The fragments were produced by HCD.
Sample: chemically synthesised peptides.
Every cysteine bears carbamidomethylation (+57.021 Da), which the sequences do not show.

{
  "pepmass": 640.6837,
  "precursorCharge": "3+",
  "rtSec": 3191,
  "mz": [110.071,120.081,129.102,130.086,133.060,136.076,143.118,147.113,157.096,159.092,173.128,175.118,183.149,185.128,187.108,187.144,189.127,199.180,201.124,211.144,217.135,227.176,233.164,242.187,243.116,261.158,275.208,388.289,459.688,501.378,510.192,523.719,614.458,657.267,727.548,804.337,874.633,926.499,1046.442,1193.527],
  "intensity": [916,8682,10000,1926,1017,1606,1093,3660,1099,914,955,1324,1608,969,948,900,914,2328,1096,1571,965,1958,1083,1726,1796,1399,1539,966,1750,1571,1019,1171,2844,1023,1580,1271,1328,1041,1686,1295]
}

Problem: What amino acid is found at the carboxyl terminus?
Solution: Lysine, i.e. K.

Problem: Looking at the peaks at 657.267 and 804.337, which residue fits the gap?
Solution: Taking the difference yields 147.070, in agreement with phenylalanine (F), residue mass 147.068.

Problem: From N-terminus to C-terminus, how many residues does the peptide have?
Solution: Length: 15 residues.

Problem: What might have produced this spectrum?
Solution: DQEHFFNQFILILKK
Match confidence: 0.99

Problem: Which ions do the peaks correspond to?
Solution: {"imm(H)": 110.071, "imm(F)": 120.081, "y1-H2O": 129.102, "y1-NH3": 130.086, "y1": 147.113, "internal IL-CO": 199.180, "internal IL": 227.176, "internal FI-CO": 233.164, "internal LK": 242.187, "internal FI": 261.158, "y2": 275.208, "y3": 388.289, "b7^2+": 459.688, "y4": 501.378, "b4": 510.192, "b8^2+": 523.719, "y5": 614.458, "b5": 657.267, "y6": 727.548, "b6": 804.337, "b8": 1046.442}

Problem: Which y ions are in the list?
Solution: y1, y2, y3, y4, y5 and y6.

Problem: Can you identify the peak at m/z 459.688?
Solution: The m/z 459.688 peak is b7^2+, meaning the first 7 residues (DQEHFFN), charge 2+.

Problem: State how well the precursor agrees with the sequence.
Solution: Theoretical m/z 640.6841; mass error -0.6 ppm.

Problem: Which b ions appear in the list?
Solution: b4, b5, b6, b7 and b8.